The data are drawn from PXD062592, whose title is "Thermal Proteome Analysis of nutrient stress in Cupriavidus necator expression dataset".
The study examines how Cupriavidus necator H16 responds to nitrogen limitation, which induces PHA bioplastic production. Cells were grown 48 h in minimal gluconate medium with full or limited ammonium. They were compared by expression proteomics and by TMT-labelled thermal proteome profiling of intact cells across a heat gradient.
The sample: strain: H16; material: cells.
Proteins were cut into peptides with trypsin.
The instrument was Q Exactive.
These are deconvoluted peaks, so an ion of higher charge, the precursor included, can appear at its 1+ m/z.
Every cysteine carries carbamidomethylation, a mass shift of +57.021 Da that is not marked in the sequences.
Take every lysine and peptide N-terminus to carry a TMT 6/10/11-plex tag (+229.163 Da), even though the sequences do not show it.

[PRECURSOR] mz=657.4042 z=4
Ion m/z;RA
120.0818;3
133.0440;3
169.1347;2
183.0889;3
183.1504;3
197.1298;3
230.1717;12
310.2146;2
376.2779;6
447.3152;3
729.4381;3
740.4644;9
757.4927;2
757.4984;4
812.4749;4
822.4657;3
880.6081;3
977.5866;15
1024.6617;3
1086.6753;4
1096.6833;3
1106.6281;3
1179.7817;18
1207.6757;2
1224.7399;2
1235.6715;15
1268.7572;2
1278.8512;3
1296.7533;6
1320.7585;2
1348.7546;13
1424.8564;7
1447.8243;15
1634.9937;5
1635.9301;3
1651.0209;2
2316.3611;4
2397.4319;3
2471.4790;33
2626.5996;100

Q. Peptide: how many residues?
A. The peptide has 17 residues.

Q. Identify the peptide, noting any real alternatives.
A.
1. AGKFDEEIVPVLIPQRK (0.99)

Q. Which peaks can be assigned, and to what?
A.
ion	m/z
y(1)	376.2779
y(4)	757.4927
y(8)	1179.7817
y(9)	1278.8512
b(5)	977.5866
b(6)	1106.6281
b(7)	1235.6715
b(8)	1348.7546
b(9)	1447.8243
y(4)-17	740.4644
a(7)	1207.6757
a(8)	1320.7585
prec	2626.5996
internal IVP	310.2146
immonium F	120.0818
whole tag	230.1717

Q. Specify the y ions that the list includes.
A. y1, y4, y8 and y9.